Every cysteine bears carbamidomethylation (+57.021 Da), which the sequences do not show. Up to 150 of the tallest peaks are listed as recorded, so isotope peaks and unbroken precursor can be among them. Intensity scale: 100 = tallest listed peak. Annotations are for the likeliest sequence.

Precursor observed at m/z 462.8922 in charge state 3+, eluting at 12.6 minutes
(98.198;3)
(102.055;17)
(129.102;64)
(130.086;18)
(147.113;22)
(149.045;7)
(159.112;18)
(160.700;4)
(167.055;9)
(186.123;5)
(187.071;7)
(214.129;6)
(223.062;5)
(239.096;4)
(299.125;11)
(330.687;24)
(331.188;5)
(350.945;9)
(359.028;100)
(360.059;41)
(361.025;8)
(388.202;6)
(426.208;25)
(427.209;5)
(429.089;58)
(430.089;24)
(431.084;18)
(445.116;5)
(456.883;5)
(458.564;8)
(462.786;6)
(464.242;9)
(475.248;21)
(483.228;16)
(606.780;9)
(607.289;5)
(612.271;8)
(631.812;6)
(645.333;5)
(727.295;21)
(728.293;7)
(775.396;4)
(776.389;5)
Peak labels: 147.113 -> y1 +K, 475.248 -> y5, 330.687 -> y7(2+) +GK, 775.396 -> y8 +D, 388.202 -> y8(2+), 214.129 -> b2 +RG, 426.208 -> b4 +PD, 483.228 -> b5 +G, 612.271 -> b6 +E, 727.295 -> b7 +D, 129.102 -> y1-H2O, 130.086 -> y1-NH3, 606.780 -> y13-H2O(2+), 456.883 -> parent-H2O(3+), 102.055 -> Imm-E, 331.188 -> y7(2+) 13C, 427.209 -> b4 13C, 728.293 -> b7 13C
Leading candidate: RGPDGEDGKDGGVK (0.99)
Modified residues: none | Elemental formula: C55H91N19O23 | Theoretical neutral mass: 1385.6535 Da | Error: +0.9 ppm | Backbone bonds with an ion: 7 of 13 | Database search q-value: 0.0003 | Observed mass: 1385.655 Da

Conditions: The sample analysed here came from Musa AAB Group. Sample conditions: material: fruit pulp; extract: phenol extraction, ammonium acetate precipitation, tryptic digest. Proteins were cut into peptides with trypsin. Data were collected on Q Exactive.